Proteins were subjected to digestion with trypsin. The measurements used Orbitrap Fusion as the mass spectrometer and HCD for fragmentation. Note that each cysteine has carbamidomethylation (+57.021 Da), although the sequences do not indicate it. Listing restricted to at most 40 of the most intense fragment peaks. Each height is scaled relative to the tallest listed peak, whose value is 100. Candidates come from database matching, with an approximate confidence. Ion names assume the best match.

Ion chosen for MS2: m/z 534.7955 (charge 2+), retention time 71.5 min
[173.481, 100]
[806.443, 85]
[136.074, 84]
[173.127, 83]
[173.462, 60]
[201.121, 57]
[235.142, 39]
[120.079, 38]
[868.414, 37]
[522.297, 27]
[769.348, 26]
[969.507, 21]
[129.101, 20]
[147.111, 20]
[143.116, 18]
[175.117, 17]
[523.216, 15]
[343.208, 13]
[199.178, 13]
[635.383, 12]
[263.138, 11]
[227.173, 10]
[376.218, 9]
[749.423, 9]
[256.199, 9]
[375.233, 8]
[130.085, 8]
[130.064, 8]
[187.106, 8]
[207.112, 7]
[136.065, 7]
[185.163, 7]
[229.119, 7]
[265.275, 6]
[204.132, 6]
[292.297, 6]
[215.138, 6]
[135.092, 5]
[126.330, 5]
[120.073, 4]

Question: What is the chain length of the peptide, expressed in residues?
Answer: The peptide is 9 residues long.

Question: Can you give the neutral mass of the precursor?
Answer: 1067.576 Da, i.e. (m/z − 1.00728) × 2.

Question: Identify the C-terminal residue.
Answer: R, arginine.

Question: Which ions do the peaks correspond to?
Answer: 806.44 y(7); 136.07 imm(Y); 235.14 a(2); 120.08 imm(F); 522.30 y(4); 969.51 y(8); 175.12 y(1); 635.38 y(5); 263.14 b(2); 749.42 y(6); 375.23 y(3)

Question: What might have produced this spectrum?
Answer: VYGNIFSLR, 0.99

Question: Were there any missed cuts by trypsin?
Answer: No.

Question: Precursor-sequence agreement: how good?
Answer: Expected m/z 534.7955; deviation +0.1 ppm.

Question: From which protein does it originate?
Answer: Cytochrome P450 2J2-like protein (ROHU_022302, A0A498MRP4), residues 65 to 73 (shared; other genes: 1).

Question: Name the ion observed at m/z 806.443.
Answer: The signal at m/z 806.443 corresponds to y(7), namely the last 7 residues (GNIFSLR), charge 1+.